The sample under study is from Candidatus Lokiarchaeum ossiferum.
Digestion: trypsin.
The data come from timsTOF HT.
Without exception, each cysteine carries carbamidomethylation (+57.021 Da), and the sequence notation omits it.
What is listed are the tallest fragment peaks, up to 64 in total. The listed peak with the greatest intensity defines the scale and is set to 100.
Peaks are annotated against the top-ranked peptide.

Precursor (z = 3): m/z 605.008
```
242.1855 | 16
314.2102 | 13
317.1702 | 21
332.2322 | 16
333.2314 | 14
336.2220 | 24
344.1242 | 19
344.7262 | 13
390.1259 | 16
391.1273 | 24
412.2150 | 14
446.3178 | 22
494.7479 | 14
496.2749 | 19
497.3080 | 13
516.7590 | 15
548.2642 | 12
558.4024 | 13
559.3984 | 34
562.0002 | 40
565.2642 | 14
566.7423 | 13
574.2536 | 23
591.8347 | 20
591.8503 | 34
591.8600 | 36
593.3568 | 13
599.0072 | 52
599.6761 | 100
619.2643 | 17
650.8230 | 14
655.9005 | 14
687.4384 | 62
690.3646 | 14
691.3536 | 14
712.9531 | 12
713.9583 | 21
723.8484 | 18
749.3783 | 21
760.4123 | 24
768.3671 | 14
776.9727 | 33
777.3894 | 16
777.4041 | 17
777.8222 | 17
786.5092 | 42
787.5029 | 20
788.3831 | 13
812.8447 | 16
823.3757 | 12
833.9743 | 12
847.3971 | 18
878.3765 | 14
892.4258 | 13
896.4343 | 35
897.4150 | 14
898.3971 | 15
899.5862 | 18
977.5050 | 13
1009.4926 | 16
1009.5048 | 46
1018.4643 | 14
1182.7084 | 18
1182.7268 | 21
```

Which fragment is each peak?
y3 at 332.2322, y5 at 558.4024, y6 at 687.4384, y7 at 786.5092, y8 at 899.5862, y11 at 1182.7084, y11^2+ at 591.8600, y12^2+ at 655.9005, y14^2+ at 776.9727, y15^3+ at 562.0002, b3 at 390.1259, b15^2+ at 833.9743, b7-NH3 at 768.3671, b8-H2O at 896.4343, b8-NH3 at 897.4150, b9-H2O at 1009.5048, precursor-H2O^3+ at 599.0072, internal-PGEIV at 496.2749

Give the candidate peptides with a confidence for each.
EMELKPGEIVEIIGKK, 0.99